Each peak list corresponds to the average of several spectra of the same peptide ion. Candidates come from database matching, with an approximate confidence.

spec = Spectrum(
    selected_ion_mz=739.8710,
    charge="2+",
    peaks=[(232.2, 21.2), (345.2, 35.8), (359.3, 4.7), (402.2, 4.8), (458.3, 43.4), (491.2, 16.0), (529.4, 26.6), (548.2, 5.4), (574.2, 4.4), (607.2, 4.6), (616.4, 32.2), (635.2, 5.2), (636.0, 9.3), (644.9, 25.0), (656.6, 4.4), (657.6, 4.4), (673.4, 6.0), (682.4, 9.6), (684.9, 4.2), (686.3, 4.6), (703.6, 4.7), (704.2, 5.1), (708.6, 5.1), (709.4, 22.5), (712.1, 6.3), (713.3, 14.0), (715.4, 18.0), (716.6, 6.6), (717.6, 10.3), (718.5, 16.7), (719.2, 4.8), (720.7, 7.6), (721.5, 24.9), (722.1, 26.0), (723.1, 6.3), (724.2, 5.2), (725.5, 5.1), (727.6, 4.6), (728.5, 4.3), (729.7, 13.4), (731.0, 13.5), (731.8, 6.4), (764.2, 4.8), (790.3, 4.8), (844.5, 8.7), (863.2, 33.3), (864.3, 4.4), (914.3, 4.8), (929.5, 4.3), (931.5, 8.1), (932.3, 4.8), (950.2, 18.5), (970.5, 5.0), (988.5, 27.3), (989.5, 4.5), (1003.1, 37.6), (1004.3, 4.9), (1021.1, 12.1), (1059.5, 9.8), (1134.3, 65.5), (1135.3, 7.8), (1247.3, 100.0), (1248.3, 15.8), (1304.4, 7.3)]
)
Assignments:
232.2: y2
529.4: y5
616.4: y6
673.4: y7
988.5: y10
491.2: b4
719.2: b6
863.2: b8
950.2: b9
1247.3: b12
970.5: y10-H2O
731.0: p-H2O^2+
864.3: b8 iso1
989.5: y10 iso1
1248.3: b12 iso1
Rank 1: QQPHLDSGSLSPGR [good, 95%]
Theoretical neutral mass: 1477.7274 Da; Share of listed intensity explained: 37%; Bonds covered: 6 of 13; Residues whose order the peaks leave open: Q1-H4, L5-D6, L10-P12, G13-R14

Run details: The sample is from Rattus norvegicus. Fragmentation by CID. Fragment masses are of low resolution, good to about 0.5 m/z.